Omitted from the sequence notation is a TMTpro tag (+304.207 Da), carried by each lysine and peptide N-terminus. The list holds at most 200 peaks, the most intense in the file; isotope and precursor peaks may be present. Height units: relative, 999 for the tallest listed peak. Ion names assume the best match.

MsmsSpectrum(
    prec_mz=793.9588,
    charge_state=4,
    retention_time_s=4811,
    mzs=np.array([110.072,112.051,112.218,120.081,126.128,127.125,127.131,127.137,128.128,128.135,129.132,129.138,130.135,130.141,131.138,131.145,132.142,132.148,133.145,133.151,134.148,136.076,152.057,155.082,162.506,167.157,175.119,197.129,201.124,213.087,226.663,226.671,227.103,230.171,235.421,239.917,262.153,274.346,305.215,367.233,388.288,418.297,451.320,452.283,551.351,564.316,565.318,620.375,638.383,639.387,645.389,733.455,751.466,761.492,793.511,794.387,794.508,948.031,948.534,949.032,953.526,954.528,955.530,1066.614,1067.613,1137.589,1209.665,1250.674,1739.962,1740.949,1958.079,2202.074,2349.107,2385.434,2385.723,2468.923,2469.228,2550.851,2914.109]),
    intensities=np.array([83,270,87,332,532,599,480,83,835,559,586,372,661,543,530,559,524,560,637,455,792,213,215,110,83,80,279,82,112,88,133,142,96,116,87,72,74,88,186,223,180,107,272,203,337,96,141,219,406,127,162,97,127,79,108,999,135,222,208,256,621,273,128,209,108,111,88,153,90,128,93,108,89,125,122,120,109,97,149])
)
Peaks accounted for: reporter ion 128.128, reporter ion 134.148, reporter ion 130.135, reporter ion 133.145, b6 953.526, reporter ion 127.125, reporter ion 129.132, reporter ion 132.148, reporter ion 128.135, reporter ion 131.145, reporter ion 130.141, reporter ion 126.128, reporter ion 131.138, reporter ion 132.142, reporter ion 127.131, reporter ion 133.151, b3 638.383, reporter ion 129.138, b2 551.351, immonium F 120.081, y1 175.119, b6 13C 954.528, y14^2 13C2 949.032, y14^2 948.031, b3-H2O 620.375, b7 1066.614, y14^2 13C 948.534, b1 452.283, cleaved tag 305.215, internal PKD 645.389, y11 1250.674, b6 13C2 955.530, b4 751.466, b3 13C 639.387, internal SI 201.124, y10 1137.589, b7 13C 1067.613, b4-H2O 733.455, reporter ion 127.137, internal VP 197.129, y2 262.153
Peptide: FVSISDLLVPKDLGTESQIFISR
Estimated confidence: confident
Chemical formula: C133[13C]14H240N30[15N]4O42 | Calculated mass: 3171.8040 Da | Mass error: +0.6 ppm | Share of listed intensity explained: 72% | Cleavages seen: 11 of 22 | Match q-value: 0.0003 | Source protein: Rab GDP dissociation inhibitor beta (GDI2, P50395) | Order not shown by the fragments: S5-D6, L8-V9, P10-D12, G14-I21

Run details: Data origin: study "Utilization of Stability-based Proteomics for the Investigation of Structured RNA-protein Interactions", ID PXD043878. The sample was sourced from Homo sapiens. The sample: strain: LNCaP; material: nuclear lysate. The enzyme used for digestion was trypsin. Spectra were acquired by HCD fragmentation; the instrument was Orbitrap Exploris 480.